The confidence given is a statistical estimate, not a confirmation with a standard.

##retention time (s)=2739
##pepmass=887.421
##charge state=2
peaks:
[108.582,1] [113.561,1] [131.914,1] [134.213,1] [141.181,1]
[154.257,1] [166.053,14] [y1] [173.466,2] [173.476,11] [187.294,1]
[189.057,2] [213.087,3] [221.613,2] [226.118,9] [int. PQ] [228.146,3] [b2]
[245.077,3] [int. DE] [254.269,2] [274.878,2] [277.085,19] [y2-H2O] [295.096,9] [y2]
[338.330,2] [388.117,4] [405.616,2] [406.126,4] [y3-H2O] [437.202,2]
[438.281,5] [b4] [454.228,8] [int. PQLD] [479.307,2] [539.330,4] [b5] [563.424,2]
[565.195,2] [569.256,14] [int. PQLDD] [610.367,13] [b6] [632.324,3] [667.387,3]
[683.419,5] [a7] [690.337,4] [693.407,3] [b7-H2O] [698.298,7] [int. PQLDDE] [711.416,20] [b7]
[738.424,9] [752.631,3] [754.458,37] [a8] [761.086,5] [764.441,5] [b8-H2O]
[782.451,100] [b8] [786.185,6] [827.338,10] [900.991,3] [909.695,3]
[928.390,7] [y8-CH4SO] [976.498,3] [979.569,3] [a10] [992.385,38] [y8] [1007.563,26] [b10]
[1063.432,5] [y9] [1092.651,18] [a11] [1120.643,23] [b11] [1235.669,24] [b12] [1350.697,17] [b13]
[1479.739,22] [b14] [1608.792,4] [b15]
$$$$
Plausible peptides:
* RAPLTATAPQLDDEEM(+15.99) | confident
Modifications: oxidation on M16; Chemical formula: C73H120N20O29S; Theoretical neutral mass: 1772.8251 Da; Matched intensity: 82%; Species: Homo sapiens; Neutral mass: 1772.827 Da

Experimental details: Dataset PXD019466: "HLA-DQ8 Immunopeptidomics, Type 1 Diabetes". Derived from Homo sapiens. Sample conditions: material: B lymphoblastoid cells (EBV-transformed), HLA-DQ8 immunopurified peptides; extract: anti-HLA-DQ immunoaffinity, acid elution. The peptides under study were measured in the absence of a protease digestion step. Recorded on Orbitrap Fusion.